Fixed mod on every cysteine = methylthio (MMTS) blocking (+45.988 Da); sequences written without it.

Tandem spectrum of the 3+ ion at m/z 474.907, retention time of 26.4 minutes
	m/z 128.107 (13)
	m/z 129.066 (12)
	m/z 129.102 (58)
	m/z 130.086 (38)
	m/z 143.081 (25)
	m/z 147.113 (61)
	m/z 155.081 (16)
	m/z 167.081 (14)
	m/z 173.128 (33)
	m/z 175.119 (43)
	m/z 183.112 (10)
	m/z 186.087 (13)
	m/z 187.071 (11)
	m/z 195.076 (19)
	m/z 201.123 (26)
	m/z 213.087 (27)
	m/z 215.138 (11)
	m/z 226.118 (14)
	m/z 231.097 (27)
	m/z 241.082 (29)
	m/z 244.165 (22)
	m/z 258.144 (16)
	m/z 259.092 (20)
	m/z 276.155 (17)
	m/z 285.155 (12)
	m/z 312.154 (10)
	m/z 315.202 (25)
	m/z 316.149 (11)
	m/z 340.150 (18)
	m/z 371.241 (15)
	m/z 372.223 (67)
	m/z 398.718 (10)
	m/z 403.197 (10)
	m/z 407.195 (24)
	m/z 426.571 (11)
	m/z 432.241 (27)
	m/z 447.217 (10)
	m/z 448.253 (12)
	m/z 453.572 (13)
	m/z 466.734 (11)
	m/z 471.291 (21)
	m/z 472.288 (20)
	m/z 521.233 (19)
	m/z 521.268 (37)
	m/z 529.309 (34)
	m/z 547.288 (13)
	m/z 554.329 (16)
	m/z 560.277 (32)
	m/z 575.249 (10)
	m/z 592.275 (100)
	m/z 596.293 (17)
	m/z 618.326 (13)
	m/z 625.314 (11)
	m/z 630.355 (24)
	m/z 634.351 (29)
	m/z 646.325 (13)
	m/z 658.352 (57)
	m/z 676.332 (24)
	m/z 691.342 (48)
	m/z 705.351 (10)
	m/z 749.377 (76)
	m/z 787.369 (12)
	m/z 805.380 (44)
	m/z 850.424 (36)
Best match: RLTTGEM[Oxidation]M[Oxidation]VGPAK
ID confidence: almost certain, 99%
Formula: C58H103N17O20S2; Share of listed intensity explained: 36%; Backbone bonds with an ion: 9 of 12; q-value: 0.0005; Source protein: ABC transporter domain-containing protein (AXG93_2121s1060, A0A176WCN8)
Explained peaks: 129.102: y1-H2O+; 130.086: y1-NH3+; 147.113: y1+; 201.123: y2-NH3+; 226.118: int GPA; 315.202: y3+; 371.241: b3+; 372.223: y4+; 403.197: b7++; 453.572: prec-CH4SO+++; 471.291: y5+; 472.288: b4+; 529.309: b5+; 554.329: y6-CH4SO+; 618.326: y6+; 630.355: a6+; 658.352: b6+; 787.369: b7-H2O+; 805.380: b7+

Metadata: Organism: Marchantia polymorpha. Digestion of the proteins employed trypsin. Peptides were fragmented with HCD and the spectra were recorded on Orbitrap Exploris 480.